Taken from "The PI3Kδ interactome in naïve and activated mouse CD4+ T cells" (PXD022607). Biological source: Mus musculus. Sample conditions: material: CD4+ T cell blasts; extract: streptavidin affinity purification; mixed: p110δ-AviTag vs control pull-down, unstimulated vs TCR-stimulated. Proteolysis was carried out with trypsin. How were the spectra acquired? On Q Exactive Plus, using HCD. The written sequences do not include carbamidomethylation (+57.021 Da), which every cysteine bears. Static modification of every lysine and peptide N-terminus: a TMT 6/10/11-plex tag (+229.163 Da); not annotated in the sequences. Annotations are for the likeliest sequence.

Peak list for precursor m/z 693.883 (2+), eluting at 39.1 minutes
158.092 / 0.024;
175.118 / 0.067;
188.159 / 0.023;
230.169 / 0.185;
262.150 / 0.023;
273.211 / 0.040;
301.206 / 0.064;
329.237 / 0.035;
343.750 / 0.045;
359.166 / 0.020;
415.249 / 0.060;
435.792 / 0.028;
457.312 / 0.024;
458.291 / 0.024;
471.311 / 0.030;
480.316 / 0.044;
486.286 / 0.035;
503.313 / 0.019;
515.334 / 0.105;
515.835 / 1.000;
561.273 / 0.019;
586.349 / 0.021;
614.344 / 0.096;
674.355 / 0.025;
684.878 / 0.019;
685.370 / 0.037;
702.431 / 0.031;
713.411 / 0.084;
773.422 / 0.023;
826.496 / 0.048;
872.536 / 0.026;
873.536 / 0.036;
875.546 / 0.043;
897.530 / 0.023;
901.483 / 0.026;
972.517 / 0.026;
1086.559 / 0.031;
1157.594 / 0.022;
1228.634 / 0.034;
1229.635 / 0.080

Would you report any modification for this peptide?
Modifications to report: none.

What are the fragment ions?
- 158.092: y1-NH3
- 175.118: y1
- 230.169: tag ion
- 262.150: y2
- 273.211: a1
- 301.206: b1
- 359.166: y3-NH3
- 415.249: b2
- 458.291: a3
- 486.286: b3
- 561.273: y5
- 586.349: a4
- 614.344: b4
- 674.355: y6
- 684.878: prec-H2O++
- 685.370: prec-NH3++
- 713.411: b5
- 773.422: y7
- 826.496: b6
- 897.530: b7
- 901.483: y8
- 972.517: y9
- 1086.559: y10

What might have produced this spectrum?
ANAQVLANNSR [0.99]